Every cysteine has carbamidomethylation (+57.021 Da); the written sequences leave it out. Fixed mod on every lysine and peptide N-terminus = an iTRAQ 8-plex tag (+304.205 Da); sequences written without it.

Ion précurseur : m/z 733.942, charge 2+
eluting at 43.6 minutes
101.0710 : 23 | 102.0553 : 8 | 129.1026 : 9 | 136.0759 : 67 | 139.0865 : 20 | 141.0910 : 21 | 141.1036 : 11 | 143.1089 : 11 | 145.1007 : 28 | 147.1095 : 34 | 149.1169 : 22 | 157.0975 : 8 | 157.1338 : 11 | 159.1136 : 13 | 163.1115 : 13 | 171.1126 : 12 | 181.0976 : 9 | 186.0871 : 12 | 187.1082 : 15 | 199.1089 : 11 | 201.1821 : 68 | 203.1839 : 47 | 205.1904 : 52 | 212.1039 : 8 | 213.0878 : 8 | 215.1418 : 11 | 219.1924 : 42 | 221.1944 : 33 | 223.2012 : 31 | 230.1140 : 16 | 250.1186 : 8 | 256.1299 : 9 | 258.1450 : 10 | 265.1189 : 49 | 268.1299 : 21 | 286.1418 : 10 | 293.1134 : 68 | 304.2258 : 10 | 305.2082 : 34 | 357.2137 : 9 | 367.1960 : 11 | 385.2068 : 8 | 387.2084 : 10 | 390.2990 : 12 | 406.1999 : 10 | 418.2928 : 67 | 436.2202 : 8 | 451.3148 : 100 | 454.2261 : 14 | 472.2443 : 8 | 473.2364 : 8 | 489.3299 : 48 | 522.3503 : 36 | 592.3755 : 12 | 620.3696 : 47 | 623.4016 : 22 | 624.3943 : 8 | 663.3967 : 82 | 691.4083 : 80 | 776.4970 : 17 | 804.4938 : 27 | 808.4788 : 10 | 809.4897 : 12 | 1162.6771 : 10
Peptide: LAMAIPDK
Chance of being right: 0.99
Lower-ranked matches: none close
Monoisotopic mass: 1465.8788 Da
Matched intensity: 34%
Cleavages seen: 6 of 7
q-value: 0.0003
Measured neutral mass: 1465.869 Da
Order not fixed by the main ion series: P6-D7
Ion assignments:
- y1+, 451.3148
- y3+, 663.3967
- b1+, 418.2928
- b2+, 489.3299
- b3+, 620.3696
- b4+, 691.4083
- b5+, 804.4938
- a1+, 390.2990
- a3+, 592.3755
- a5+, 776.4970
- cleaved tag, 305.2082

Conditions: The sample derives from Capra hircus. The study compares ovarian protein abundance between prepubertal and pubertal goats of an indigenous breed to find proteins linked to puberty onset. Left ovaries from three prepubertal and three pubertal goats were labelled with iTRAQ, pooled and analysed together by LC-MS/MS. Experimental condition: strain: Anhui white goat; material: ovary; itraq mix: prepubertal and pubertal ovaries. The proteins had been digested by trypsin. Run on Q Exactive HF.